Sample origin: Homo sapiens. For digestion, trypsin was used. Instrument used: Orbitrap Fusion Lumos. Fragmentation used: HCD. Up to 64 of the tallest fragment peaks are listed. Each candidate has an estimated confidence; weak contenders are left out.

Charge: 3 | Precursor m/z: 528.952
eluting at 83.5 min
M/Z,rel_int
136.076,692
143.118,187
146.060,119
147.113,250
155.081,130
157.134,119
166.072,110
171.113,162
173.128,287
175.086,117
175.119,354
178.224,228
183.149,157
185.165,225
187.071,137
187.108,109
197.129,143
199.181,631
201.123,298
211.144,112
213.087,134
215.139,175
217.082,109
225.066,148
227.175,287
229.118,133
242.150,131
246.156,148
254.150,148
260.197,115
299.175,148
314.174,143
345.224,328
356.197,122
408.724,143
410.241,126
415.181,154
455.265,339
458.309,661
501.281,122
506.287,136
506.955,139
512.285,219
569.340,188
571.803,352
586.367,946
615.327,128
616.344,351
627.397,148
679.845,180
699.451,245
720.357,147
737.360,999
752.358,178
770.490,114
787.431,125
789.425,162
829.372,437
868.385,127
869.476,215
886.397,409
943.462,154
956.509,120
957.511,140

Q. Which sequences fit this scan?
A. ILN(deam)TPN(deam)C(cam)ALQIVAR
ID confidence: 0.95
Other possibilities: none

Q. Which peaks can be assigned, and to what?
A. 175.119 is y1, 246.156 is y2, 345.224 is y3, 458.309 is y4, 586.367 is y5, 699.451 is y6, 770.490 is y7, 571.803 is y10^2, 679.845 is y12^2, 227.175 is b2, 886.397 is b8, 569.340 is y5-NH3, 868.385 is b8-H2O, 199.181 is a2

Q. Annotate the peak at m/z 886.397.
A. What appears at m/z 886.397 is b8, namely the first 8 residues (ILNTPNCA), charge 1+.

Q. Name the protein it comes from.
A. Stromal cell-derived factor 1 (CXCL12, P48061), residues 49 to 62.

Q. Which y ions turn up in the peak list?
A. y1, y2, y3, y4, y5, y6, y7, y10 and y12.